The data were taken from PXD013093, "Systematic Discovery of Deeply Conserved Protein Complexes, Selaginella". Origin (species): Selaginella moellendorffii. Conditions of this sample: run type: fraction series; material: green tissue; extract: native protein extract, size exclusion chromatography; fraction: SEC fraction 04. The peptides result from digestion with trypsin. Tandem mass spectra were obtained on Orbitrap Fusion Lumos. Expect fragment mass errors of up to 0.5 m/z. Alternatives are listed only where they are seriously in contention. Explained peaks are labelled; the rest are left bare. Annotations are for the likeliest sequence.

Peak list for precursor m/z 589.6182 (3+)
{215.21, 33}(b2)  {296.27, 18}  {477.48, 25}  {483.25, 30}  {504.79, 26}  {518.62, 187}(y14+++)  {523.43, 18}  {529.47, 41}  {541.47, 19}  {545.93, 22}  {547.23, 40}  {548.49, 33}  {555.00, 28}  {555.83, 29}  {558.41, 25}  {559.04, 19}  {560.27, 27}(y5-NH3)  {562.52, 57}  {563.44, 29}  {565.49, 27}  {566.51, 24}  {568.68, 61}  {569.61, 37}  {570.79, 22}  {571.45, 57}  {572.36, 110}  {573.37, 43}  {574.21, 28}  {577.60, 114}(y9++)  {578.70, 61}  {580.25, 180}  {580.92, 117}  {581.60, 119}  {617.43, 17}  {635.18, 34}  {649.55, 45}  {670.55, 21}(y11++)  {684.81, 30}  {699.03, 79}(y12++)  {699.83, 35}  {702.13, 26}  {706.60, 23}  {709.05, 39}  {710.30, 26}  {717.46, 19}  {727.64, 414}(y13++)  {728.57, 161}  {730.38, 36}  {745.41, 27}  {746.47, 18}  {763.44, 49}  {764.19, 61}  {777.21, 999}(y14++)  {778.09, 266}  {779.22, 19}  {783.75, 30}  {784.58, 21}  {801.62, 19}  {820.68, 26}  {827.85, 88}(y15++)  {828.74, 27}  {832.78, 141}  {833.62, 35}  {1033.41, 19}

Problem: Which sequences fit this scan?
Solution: LTVGGADEYRQPDAM[+15.9949]K
Reliability: very strong, 99%
Runners-up: -